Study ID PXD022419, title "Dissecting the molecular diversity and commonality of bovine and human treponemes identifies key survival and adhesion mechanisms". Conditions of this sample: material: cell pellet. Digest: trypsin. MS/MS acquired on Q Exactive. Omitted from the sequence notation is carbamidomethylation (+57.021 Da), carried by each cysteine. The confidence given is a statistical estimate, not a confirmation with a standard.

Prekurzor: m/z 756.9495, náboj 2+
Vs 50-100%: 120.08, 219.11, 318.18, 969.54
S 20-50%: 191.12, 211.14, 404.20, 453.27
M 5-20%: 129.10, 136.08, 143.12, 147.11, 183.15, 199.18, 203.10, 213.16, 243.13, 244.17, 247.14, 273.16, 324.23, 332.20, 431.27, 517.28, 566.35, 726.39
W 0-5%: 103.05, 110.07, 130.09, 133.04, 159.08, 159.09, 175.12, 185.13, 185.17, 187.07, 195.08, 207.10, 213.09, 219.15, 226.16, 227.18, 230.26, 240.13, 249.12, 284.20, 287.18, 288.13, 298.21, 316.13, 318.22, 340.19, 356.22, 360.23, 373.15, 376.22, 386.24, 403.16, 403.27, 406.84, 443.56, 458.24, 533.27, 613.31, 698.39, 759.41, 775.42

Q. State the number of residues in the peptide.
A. Number of residues: 13.

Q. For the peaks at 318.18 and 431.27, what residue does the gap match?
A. The peaks are 113.09 apart, matching leucine or isoleucine (L/I) with residue mass 113.08.

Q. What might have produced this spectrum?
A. AFVLIPLLELCPK (99%)

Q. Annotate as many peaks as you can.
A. 147.11 y1+, 244.17 y2+, 404.20 y3+, 517.28 y4+, 759.41 y6+, 969.54 y8+, 219.11 b2+, 318.18 b3+, 431.27 b4+, 129.10 y1-H2O+, 130.09 y1-NH3+, 226.16 y2-H2O+, 191.12 a2+, 403.27 a4+, 183.15 int. IP-CO, 185.17 int. VL-CO, 199.18 int. LI-CO, 211.14 int. IP, 213.16 int. VL, 219.15 int. FV-CO, 227.18 int. LI, 243.13 int. LE, 247.14 int. FV, 324.23 int. LIP, 356.22 int. LLE, 360.23 int. FVL, 403.16 int. ELC, 453.27 int. PLLE, 566.35 int. PLLEL, 726.39 int. PLLELC, 120.08 imm(F), 133.04 imm(C(cam))

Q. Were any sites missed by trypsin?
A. Zero.

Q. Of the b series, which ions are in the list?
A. b2, b3 and b4.

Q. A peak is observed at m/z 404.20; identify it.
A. That's y3+ at m/z 404.20, in other words the last 3 residues (CPK), charge 1+.